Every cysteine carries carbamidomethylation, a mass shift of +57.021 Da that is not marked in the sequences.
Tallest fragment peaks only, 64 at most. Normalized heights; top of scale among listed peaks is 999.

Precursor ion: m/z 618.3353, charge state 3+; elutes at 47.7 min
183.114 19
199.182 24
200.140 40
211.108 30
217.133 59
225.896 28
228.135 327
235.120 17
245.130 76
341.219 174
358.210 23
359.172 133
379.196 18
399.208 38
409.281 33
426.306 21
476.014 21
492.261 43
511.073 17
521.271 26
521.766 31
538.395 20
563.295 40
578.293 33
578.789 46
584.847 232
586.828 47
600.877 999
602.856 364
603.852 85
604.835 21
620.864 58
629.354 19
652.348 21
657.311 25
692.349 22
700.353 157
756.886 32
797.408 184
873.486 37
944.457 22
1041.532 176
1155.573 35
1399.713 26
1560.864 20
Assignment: INLIPFNPFPHAPYGR
Reliability: confident
Modified residues: none; Chemical formula: C90H129N23O20; Calculated monoisotopic mass: 1851.9784 Da; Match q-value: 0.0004; Measured neutral mass: 1851.984 Da
Annotation: 200.140 -> a(2), 211.108 -> b(2)-17, 228.135 -> b(2), 341.219 -> b(3), 359.172 -> int(PFN), 399.208 -> y(7)(2+), 492.261 -> y(4), 521.271 -> y(9)(2+), 563.295 -> y(5), 578.293 -> y(10)(2+), 700.353 -> y(6), 756.886 -> y(13)(2+), 797.408 -> y(7), 1041.532 -> y(9), 1155.573 -> y(10), 1399.713 -> y(12)

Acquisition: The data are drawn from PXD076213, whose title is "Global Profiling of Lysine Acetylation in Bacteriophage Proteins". Protease used: trypsin. Acquired on Q Exactive HF with HCD.